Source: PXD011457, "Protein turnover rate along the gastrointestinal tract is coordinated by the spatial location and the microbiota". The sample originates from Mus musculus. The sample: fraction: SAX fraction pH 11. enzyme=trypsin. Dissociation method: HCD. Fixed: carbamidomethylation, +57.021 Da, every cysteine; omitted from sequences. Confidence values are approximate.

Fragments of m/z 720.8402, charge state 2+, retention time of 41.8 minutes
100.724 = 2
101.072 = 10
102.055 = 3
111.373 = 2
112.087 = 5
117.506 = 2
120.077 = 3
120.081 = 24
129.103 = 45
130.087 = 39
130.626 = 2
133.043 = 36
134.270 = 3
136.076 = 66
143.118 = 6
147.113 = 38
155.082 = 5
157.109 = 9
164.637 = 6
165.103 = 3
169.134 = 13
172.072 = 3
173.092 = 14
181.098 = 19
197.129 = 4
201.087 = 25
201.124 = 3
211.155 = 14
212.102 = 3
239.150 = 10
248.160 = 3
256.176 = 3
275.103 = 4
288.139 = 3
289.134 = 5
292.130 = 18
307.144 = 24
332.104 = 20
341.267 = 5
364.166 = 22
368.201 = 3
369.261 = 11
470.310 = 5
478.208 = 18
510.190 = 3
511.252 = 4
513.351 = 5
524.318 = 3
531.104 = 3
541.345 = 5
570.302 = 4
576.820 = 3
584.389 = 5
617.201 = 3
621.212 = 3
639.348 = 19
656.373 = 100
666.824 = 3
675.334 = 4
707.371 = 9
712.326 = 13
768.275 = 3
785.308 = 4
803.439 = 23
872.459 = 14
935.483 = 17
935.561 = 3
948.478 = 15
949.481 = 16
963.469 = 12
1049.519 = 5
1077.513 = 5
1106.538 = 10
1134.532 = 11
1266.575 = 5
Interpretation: RVLTADFCNGCK (0.99)
Theoretical neutral mass: 1439.6650 Da; Explained intensity: 64%; Species: Mus musculus; Stretches of unproven order: R1-V2
Ions assigned: 147.113 = y1, 307.144 = y2, 364.166 = y3, 478.208 = y4, 785.308 = y6, 256.176 = b2, 369.261 = b3, 470.310 = b4, 541.345 = b5, 656.373 = b6, 803.439 = b7, 963.469 = b8, 1077.513 = b9, 1134.532 = b10, 129.103 = y1-H2O, 130.087 = y1-NH3, 289.134 = y2-H2O, 621.212 = y5-NH3, 768.275 = y6-NH3, 239.150 = b2-NH3, 524.318 = b5-NH3, 639.348 = b6-NH3, 341.267 = a3, 513.351 = a5, 935.483 = a8, 1049.519 = a9, 1106.538 = a10, 712.326 = p-NH3++, 155.082 = int(TA-H2O), 172.072 = int(NG), 173.092 = int(TA), 332.104 = int(CNG), 112.087 = immonium R-NH3, 120.081 = immonium F, 133.043 = immonium C(cam)